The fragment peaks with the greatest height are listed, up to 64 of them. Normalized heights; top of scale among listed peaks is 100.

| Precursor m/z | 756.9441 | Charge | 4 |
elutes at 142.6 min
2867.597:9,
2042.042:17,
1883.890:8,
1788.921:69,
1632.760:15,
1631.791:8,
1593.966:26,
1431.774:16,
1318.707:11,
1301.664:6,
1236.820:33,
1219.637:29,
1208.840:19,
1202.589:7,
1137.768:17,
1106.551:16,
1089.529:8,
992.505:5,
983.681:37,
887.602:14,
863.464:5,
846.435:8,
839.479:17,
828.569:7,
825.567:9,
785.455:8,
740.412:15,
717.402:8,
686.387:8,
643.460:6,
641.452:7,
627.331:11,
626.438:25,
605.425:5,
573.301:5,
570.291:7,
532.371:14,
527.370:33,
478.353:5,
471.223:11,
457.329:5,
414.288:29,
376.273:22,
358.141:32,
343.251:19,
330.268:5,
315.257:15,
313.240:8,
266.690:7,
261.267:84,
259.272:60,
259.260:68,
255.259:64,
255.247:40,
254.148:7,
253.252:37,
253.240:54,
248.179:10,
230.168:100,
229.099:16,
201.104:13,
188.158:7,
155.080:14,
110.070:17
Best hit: [+229.1629]-IAIVK[+229.1629]PGVPMEIVLNEESDRK[+229.1629] (99%)
Theoretical neutral mass: 3023.7662 Da
Precursor mass error: -6.2 ppm
Intensity explained: 50%
Backbone bonds with an ion: 16 of 20
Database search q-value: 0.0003
Taxon: Mytilus galloprovincialis
Measured neutral mass: 3023.747 Da
Order not shown by the fragments: P6-G7, M10-E11, E17-D19
Fragment annotation: 230.168 (cleaved tag), 254.148 (int. PGV), 266.690 (y_2^2+), 315.257 (a_1), 343.251 (b_1), 358.141 (int. PME), 376.273 (y_1), 414.288 (b_2), 471.223 (int. PMEI), 527.370 (b_3), 532.371 (y_2), 570.291 (int. PMEIV), 626.438 (b_4), 641.452 (int. AIVK[+229.1629]), 717.402 (y_4-NH3), 846.435 (y_12^2+), 863.464 (y_5), 983.681 (b_5), 992.505 (y_6), 1089.529 (y_7-NH3), 1106.551 (y_7), 1137.768 (b_7), 1208.840 (a_8), 1219.637 (y_8), 1236.820 (b_8), 1301.664 (y_9-NH3), 1318.707 (y_9), 1431.774 (y_10), 1593.966 (b_11), 1788.921 (y_13), 2042.042 (y_16)

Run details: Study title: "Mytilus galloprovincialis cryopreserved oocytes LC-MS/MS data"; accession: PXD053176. Sample: Mytilus galloprovincialis. Recorded for this sample: material: oocytes; multiplexed conditions: seawater control, DMSO 1.5 M, ethylene glycol 1.5 M, each cryoprotectant with flash freezing or monitored slow freezing; fraction: 7. Proteolysis: trypsin. Acquisition instrument: LTQ Orbitrap Elite.